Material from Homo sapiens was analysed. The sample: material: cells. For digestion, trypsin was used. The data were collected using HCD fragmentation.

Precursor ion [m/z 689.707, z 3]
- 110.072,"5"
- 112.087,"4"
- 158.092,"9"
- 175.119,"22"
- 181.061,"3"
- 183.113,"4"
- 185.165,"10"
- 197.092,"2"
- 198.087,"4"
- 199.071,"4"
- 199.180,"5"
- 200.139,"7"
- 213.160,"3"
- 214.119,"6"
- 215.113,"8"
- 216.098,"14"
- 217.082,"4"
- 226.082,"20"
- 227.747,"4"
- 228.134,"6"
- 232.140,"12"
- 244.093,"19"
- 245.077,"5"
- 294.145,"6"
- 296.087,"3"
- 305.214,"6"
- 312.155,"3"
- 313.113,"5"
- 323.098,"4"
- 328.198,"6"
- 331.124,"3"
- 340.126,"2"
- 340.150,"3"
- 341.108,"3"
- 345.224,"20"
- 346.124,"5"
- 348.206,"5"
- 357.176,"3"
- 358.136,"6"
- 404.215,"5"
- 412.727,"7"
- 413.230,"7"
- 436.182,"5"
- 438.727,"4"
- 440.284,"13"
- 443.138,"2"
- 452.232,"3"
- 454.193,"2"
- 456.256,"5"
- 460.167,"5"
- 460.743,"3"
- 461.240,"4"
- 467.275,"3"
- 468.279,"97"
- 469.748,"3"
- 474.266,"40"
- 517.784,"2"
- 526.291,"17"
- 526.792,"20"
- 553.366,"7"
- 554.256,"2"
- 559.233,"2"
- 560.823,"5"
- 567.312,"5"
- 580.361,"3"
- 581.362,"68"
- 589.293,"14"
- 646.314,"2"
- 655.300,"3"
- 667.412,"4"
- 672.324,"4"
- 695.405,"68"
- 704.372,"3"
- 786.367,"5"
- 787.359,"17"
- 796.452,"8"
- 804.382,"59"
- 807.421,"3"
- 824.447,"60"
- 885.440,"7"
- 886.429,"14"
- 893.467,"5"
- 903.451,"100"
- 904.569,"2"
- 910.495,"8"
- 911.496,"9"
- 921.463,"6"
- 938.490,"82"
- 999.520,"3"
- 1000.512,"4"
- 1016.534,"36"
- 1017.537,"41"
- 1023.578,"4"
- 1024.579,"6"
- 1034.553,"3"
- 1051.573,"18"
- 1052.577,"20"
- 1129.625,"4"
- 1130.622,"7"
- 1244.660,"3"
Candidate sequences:
#1 [+304.2071]-YINENLIVNTDELGR, 0.99
Mods: a TMTpro tag on the N-terminus
Formula: C84[13C]7H148N22[15N]2O30
Calculated monoisotopic mass: 2066.0969 Da
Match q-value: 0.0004
Precursor neutral mass: 2066.099 Da
Labelled peaks: {"175.119": "y1", "232.140": "y2", "345.224": "y3", "474.266": "y4", "589.293": "y5", "804.382": "y7", "903.451": "y8", "452.232": "y8^2", "1016.534": "y9", "1129.625": "y10", "468.279": "b1", "581.362": "b2", "695.405": "b3", "824.447": "b4", "938.490": "b5", "1051.573": "b6", "158.092": "y1-NH3", "215.113": "y2-NH3", "328.198": "y3-NH3", "456.256": "y4-H2O", "672.324": "y6-H2O", "786.367": "y7-H2O", "787.359": "y7-NH3", "885.440": "y8-H2O", "886.429": "y8-NH3", "807.421": "b4-NH3", "921.463": "b5-NH3", "1034.553": "b6-NH3", "440.284": "a1", "553.366": "a2", "667.412": "a3", "796.452": "a4", "910.495": "a5", "1023.578": "a6", "185.165": "int IV-CO", "198.087": "int NT-H2O", "199.071": "int TD-H2O", "200.139": "int IN-CO", "213.160": "int IV", "214.119": "int VN", "216.098": "int NT", "217.082": "int TD", "226.082": "int NE-H2O", "228.134": "int IN", "244.093": "int NE", "245.077": "int DE", "313.113": "int NTD-H2O", "331.124": "int NTD", "340.126": "int NEN-H2O", "346.124": "int TDE", "357.176": "int INE", "358.136": "int NEN", "460.167": "int NTDE", "112.087": "imm R-NH3", "305.214": "cleaved tag", "911.496": "a5 iso1", "1017.537": "y9 iso1", "1052.577": "b6 iso1"}